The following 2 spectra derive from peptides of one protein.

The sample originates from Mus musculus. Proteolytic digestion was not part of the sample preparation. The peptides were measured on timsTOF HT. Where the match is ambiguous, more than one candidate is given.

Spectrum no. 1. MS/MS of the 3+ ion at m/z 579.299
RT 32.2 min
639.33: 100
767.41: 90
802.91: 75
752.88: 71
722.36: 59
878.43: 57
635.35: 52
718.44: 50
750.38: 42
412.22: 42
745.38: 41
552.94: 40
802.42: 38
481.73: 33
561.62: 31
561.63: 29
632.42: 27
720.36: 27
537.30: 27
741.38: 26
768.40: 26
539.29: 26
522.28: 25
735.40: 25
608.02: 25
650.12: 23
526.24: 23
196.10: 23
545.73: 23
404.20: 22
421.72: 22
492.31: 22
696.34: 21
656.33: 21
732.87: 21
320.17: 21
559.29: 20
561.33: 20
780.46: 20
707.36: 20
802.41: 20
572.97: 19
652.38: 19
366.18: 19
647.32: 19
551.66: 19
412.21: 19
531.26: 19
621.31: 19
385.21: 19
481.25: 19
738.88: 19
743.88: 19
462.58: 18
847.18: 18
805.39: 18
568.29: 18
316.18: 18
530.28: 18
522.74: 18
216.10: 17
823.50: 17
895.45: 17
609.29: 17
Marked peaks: 320.17 b_6^2; 366.18 DIH internal; 385.21 y_4-NH3; 412.21 b_8-H2O^2; 526.24 b_5; 539.29 y_5; 621.31 b_6-H2O; 635.35 y_6-NH3; 639.33 b_6; 652.38 y_6; 722.36 b_7-H2O; 743.88 b_14-H2O^2; 750.38 y_7-NH3; 752.88 b_14^2; 767.41 y_7; 802.41 b_15^2; 878.43 y_8-NH3; 895.45 y_8
Match: GHPSFLTTQDIHLGVN
Probability: 0.99

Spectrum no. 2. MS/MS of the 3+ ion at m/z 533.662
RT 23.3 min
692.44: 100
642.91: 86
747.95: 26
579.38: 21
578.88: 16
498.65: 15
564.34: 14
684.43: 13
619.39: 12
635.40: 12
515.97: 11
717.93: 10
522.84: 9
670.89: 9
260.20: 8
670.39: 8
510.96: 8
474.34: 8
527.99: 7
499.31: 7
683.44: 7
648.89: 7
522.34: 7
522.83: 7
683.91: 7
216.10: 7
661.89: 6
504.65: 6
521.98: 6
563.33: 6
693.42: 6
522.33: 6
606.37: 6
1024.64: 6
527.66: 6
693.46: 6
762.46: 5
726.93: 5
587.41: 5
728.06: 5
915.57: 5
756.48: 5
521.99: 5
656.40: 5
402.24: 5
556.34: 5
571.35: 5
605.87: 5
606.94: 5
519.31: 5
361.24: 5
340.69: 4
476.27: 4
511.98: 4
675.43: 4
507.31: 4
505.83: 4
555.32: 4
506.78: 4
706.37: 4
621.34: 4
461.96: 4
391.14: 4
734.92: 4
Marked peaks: 216.10 b_2; 260.20 y_2; 361.24 y_3; 461.96 y_12^3; 474.34 y_4; 504.65 y_13^3; 506.78 b_9^2; 522.33 y_9^2; 522.83 y_9^2 iso1; 527.66 precursor-H2O^3; 527.99 precursor-NH3^3; 563.33 b_10^2; 578.88 y_10^2; 579.38 y_10^2 iso1; 587.41 y_5; 642.91 y_11^2; 670.39 b_12^2; 670.89 b_12^2 iso1; 683.44 y_12-H2O^2; 683.91 y_12-NH3^2; 684.43 y_6-H2O; 692.44 y_12^2; 717.93 b_13-H2O^2; 726.93 b_13^2; 747.95 y_13-NH3^2; 756.48 y_13^2; 915.57 y_8
Match: SQVQLKGRDLLTLK
Probability: 0.99

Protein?
Ornithine transcarbamylase, mitochondrial (Otc, P11725).

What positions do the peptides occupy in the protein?
SQVQLKGRDLLTLK (33-46), GHPSFLTTQDIHLGVN (106-121).

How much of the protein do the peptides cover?
8% coverage, from 30 of 354 residues.